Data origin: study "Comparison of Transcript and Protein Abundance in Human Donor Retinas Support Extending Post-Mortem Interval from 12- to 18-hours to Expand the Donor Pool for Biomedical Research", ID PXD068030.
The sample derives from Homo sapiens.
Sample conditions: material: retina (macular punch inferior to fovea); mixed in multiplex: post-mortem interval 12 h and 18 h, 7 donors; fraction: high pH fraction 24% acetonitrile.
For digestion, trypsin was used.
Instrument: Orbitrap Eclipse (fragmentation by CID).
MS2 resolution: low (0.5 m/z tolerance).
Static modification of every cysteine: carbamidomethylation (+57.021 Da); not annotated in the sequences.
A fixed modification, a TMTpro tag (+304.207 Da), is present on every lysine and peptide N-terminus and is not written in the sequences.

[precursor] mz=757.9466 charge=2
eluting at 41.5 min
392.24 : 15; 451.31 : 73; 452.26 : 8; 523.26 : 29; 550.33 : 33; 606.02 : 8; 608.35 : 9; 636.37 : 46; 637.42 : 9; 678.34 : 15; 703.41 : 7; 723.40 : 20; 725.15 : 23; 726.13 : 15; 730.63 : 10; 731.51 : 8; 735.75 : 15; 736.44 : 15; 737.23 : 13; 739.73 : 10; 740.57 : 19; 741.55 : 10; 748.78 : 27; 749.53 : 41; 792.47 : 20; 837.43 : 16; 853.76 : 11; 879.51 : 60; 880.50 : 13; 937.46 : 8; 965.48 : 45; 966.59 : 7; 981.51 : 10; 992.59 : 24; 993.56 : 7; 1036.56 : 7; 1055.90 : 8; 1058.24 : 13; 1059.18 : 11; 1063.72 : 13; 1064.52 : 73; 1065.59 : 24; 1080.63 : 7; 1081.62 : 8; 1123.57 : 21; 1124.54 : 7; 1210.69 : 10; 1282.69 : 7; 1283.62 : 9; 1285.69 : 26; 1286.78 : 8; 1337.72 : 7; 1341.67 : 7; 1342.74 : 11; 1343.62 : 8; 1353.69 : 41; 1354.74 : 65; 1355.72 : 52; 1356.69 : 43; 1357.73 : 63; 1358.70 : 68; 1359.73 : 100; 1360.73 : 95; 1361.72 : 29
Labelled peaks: 392.24 (b1) | 451.31 (y1) | 452.26 (y1 isotope) | 523.26 (b2) | 550.33 (y2) | 608.35 (a3) | 636.37 (b3) | 637.42 (b3 isotope) | 678.34 (y3) | 723.40 (b4) | 748.78 (parent-H2O++) | 792.47 (y4) | 837.43 (b5) | 879.51 (y5) | 880.50 (y5 isotope) | 937.46 (a6) | 965.48 (b6) | 966.59 (b6 isotope) | 992.59 (y6) | 993.56 (y6 isotope) | 1036.56 (a7) | 1064.52 (b7) | 1065.59 (b7 isotope) | 1123.57 (y7) | 1124.54 (y7 isotope)
Likeliest peptide: SMISNQVK
Confidence: 0.99
Mass error: +0.2 ppm | Cleavages seen: 7 of 7 | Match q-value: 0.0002 | Protein: Complexin-4 (CPLX4, Q7Z7G2) | Position in protein: 7-14 | Precursor neutral mass: 1513.879 Da | Stretches of unproven order: none